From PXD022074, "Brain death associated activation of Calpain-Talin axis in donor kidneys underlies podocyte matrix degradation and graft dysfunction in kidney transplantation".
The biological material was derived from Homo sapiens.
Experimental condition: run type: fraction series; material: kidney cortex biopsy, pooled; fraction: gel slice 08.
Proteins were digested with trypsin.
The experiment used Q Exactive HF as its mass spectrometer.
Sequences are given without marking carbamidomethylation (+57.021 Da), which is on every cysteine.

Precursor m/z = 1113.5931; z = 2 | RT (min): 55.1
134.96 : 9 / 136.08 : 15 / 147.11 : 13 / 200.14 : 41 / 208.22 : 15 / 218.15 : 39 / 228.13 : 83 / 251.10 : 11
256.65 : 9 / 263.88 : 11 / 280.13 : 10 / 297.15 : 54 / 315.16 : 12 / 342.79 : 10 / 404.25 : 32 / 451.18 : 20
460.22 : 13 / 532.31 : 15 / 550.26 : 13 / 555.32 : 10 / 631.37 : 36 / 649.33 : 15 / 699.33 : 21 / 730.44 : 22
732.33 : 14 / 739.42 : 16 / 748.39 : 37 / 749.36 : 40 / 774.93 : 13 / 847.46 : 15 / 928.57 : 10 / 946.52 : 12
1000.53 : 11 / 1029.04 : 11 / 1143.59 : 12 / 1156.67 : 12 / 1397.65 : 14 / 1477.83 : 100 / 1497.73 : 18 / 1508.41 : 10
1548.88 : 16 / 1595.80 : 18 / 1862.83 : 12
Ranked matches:
  NLSYEAAPSHEVVVVVQSVAK (prob. 99%)
Elemental formula: C99H160N26O32 | Calculated monoisotopic mass: 2225.1692 Da | Precursor error: +1.1 ppm | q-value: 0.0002 | Protein: Cadherin-16 (CDH16, O75309) | Residues: 517-537 | Stretches of unproven order: N1-L2, Y4-A6, P8-H10, E11-V12, S18-V19
Labelled peaks:
* 136.08 = immonium Y
* 147.11 = y1
* 200.14 = a2
* 218.15 = y2
* 228.13 = b2
* 251.10 = internal SY
* 297.15 = b3-H2O
* 315.16 = b3
* 404.25 = y4
* 460.22 = b4-H2O
* 532.31 = y5
* 550.26 = internal PSHEV
* 631.37 = y6
* 649.33 = internal PSHEVV
* 699.33 = b13^2
* 730.44 = y7
* 732.33 = b7-NH3
* 739.42 = y14^2
* 749.36 = b7
* 774.93 = y15^2
* 928.57 = y9
* 1156.67 = y11
* 1397.65 = b13
* 1477.83 = y14
* 1548.88 = y15
* 1595.80 = b15